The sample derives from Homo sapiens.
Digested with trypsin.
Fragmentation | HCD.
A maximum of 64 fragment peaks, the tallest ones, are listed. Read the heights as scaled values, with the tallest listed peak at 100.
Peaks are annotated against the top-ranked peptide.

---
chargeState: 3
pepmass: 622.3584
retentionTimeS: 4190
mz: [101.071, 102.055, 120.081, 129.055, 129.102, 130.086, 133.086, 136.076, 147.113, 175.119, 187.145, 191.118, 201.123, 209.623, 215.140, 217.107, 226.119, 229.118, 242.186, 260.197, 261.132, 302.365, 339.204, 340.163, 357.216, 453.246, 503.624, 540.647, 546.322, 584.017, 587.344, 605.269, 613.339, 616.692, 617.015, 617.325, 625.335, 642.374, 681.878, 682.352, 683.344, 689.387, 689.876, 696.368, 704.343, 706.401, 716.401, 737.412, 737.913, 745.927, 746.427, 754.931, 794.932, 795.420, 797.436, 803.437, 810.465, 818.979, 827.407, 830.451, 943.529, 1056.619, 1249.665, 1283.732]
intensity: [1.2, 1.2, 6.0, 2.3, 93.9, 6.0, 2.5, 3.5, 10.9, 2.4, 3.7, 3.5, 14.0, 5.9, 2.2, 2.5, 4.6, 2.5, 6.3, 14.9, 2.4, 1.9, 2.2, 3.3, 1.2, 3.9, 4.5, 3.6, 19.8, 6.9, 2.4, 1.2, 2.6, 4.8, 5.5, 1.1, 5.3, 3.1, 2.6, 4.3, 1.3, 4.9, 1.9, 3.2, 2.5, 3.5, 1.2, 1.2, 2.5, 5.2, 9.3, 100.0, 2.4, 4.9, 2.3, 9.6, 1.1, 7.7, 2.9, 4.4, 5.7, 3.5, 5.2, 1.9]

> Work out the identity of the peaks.
147.11 [y(1) +K], 260.20 [y(2) +L], 716.40 [y(6)], 830.45 [y(7) +N], 943.53 [y(8) +I], 1056.62 [y(9) +L], 1283.73 [y(11) +NL], 642.37 [y(11)^2], 706.40 [y(12)^2 +Q], 754.93 [y(13)^2 +P], 503.62 [y(13)^3], 818.98 [y(14)^2 +K], 546.32 [y(14)^3], 584.02 [y(15)^3 +L], 229.12 [b(2) +DL], 357.22 [b(3) +K], 696.37 [b(6) +PQN], 803.44 [b(14)^2], 129.10 [y(1)-18], 130.09 [y(1)-17], 242.19 [y(2)-18], 745.93 [y(13)-18^2], 746.43 [y(13)-17^2], 810.47 [y(14)-17^2], 339.20 [b(3)-18], 794.93 [b(14)-17^2], 201.12 [a(2)], 226.12 [int PQ], 340.16 [int PQN], 453.25 [int PQNL], 101.07 [Imm-Q], 102.06 [Imm-E]

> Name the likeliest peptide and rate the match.
DLKPQNLLINRNGELK
Certainty: 99%
Runners-up: none in contention